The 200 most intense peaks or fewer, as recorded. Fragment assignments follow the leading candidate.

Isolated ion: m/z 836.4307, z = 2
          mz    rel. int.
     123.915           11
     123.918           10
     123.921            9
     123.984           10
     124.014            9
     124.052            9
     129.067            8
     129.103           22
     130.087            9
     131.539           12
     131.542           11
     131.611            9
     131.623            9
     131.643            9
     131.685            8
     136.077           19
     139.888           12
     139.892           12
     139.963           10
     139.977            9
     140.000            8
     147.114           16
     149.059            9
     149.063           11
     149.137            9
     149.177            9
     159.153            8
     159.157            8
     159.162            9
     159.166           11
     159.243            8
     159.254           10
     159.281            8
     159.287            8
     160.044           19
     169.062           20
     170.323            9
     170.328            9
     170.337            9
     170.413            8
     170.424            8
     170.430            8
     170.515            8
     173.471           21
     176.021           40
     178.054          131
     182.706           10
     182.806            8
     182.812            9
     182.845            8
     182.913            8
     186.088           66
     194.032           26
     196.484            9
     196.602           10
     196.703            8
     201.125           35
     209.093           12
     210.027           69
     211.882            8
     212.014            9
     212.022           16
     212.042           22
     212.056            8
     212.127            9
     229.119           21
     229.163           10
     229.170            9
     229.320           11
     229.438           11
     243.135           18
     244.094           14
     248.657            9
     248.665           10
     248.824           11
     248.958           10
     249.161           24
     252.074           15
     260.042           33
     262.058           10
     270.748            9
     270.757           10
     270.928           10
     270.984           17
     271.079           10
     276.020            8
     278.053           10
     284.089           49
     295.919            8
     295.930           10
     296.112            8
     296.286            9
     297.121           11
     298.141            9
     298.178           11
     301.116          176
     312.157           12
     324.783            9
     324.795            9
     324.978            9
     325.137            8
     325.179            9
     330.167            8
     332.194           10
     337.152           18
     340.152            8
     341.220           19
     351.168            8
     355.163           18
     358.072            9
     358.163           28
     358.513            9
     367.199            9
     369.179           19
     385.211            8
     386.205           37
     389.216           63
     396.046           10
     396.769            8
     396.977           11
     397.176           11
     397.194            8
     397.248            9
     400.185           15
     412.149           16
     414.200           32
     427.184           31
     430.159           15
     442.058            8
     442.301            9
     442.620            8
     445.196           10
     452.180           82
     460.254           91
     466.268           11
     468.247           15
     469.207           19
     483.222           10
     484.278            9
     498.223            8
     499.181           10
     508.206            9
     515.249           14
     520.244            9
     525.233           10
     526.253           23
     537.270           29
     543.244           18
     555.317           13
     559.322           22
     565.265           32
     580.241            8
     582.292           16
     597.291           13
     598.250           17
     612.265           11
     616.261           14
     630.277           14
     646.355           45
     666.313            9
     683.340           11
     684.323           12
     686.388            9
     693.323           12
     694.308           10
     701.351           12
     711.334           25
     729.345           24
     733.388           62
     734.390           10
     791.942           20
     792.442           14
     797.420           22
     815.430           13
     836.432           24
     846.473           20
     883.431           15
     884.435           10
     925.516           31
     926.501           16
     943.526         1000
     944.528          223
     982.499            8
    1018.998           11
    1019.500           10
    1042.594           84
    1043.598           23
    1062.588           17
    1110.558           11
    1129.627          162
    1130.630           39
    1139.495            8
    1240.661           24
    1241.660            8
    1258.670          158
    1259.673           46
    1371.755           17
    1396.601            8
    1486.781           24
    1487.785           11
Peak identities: [(147.114, "y1 +K"), (332.194, "y3 +GQ"), (389.216, "y4 +G"), (460.254, "y5 +A"), (559.322, "y6 +V"), (646.355, "y7 +S"), (733.388, "y8 +S"), (367.199, "y8^2+"), (846.473, "y9 +L"), (943.526, "y10 +P"), (1042.594, "y11 +V"), (1129.627, "y12 +S"), (1258.670, "y13 +E"), (1371.755, "y14 +I"), (686.388, "y14^2+"), (1486.781, "y15 +D"), (186.088, "b2 +GQ"), (301.116, "b3 +D"), (414.200, "b4 +I"), (543.244, "b5 +E"), (630.277, "b6 +S"), (729.345, "b7 +V"), (129.103, "y1-18"), (130.087, "y1-17"), (925.516, "y10-18"), (926.501, "y10-17"), (1240.661, "y13-18"), (169.062, "b2-17"), (284.089, "b3-17"), (397.176, "b4-17"), (525.233, "b5-18"), (612.265, "b6-18"), (711.334, "b7-18"), (386.205, "a4"), (515.249, "a5"), (701.351, "a7"), (836.432, "p^2+"), (129.067, "AG internal"), (201.125, "LS internal"), (229.119, "DI internal"), (243.135, "IE internal"), (244.094, "QD internal"), (298.178, "PLS internal"), (312.157, "IES-18 internal"), (330.167, "IES internal"), (340.152, "DIE-18 internal"), (358.163, "DIE internal"), (385.211, "PLSS internal"), (397.248, "SVPL internal"), (445.196, "DIES internal"), (484.278, "PLSSV internal"), (555.317, "PLSSVA internal"), (734.390, "y8 13C"), (944.528, "y10 13C"), (1043.598, "y11 13C"), (1130.630, "y12 13C"), (1241.660, "y13-18 13C"), (1259.673, "y13 13C"), (1487.785, "y15 13C")]
Peptide call: GQDIESVPLSSVAGGQK (near certain)
Mods: none | Molecular formula: C70H118N20O27 | Calculated monoisotopic mass: 1670.8475 Da | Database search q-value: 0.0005

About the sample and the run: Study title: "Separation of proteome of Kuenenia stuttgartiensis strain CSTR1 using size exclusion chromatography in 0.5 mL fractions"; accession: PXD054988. Source organism: Candidatus Kuenenia stuttgartensis. Sample conditions: run type: fraction series; strain: CSTR1; material: cell extract; extract: size exclusion fraction F17 (0.5 mL); fraction: F17. Proteins were cut into peptides with trypsin. Recorded with HCD fragmentation (instrument: Orbitrap Fusion).